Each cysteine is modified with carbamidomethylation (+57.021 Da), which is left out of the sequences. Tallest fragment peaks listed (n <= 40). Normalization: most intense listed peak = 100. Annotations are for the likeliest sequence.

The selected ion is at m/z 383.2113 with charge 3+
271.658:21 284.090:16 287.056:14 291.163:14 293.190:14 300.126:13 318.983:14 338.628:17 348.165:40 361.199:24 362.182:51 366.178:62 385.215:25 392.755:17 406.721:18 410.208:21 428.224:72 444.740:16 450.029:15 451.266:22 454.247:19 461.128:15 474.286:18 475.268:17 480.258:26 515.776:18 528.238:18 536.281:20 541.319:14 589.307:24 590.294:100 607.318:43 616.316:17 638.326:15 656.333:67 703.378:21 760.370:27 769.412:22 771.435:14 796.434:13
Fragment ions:
ion	m/z
y3	291.16
y4	428.22
y5	541.32
y6	656.33
y7	769.41
y7 2+	385.22
b5	607.32
y4-H2O	410.21
y6-H2O	638.33
y8-H2O 2+	444.74
b3-H2O	361.20
b3-NH3	362.18
b4-H2O	474.29
b4-NH3	475.27
b5-H2O	589.31
b5-NH3	590.29
b6-NH3	703.38
internal-HID	366.18
Best hit: QLHIDIHGSK
P(correct): 0.99
Modified residues: none
Elemental formula: C50H82N16O15
Calculated monoisotopic mass: 1146.6146 Da
Explained intensity: 60%
Backbone bonds with an ion: 5 of 9
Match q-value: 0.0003
Protein match: F-box only protein 15 (Fbxo15, Q9QZN0)
Organism: Mus musculus
Observed mass: 1146.612 Da
Peptide ends: one end was not made by the enzyme
Order not shown by the fragments: Q1-H3, G8-K10

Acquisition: Sample source (organism): Mus musculus. Experimental condition: treatment: proximity-dependent biotinylation of Lima1 interactors; extract: anti-biotin antibody enrichment of biotinylated peptides. Enzyme used for proteolysis: trypsin. Instrument | timsTOF Pro. Processing: isotope clusters collapsed and converted to charge 1; other peaks left as measured.